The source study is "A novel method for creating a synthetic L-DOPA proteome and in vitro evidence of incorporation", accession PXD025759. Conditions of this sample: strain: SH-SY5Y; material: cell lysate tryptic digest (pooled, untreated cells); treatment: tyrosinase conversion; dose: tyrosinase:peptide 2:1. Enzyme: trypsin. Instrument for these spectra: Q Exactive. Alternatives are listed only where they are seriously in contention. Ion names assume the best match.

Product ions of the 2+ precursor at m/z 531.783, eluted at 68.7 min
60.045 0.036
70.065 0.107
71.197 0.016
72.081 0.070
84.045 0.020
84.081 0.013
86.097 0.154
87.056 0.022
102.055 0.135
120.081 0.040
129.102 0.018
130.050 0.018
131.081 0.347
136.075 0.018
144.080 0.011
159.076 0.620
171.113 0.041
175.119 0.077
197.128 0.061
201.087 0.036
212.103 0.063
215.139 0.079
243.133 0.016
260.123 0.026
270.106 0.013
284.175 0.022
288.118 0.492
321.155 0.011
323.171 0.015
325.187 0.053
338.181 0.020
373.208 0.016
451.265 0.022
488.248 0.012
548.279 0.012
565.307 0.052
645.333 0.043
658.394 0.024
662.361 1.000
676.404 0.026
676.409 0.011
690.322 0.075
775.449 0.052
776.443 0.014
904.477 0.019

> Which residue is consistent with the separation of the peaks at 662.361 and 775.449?
Subtraction gives 113.088, which matches the residue mass of leucine or isoleucine (L/I) (113.084).

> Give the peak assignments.
a1 60.045
immonium P 70.065
immonium E-H2O 84.045
immonium L/I 86.097
immonium N 87.056
immonium E 102.055
a2 131.081
immonium Y 136.075
b2 159.076
y1 175.119
AE internal 201.087
PN internal 212.103
EI-CO internal 215.139
EI internal 243.133
a3 260.123
b3-H2O 270.106
b3 288.118
y2-NH3 321.155
y5-NH3^2 323.171
IPN internal 325.187
y2 338.181
y3 451.265
PNLY internal 488.248
y4-NH3 548.279
y4 565.307
y5-NH3 645.333
y5 662.361
y6 775.449

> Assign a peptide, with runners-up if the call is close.
SAEIPNLYR - 0.99

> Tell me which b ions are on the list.
b2 and b3.

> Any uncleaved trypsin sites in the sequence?
Missed cleavages: none.

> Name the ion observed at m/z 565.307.
The ion at m/z 565.307 is y4, corresponding to the last 4 residues (NLYR), charge 1+.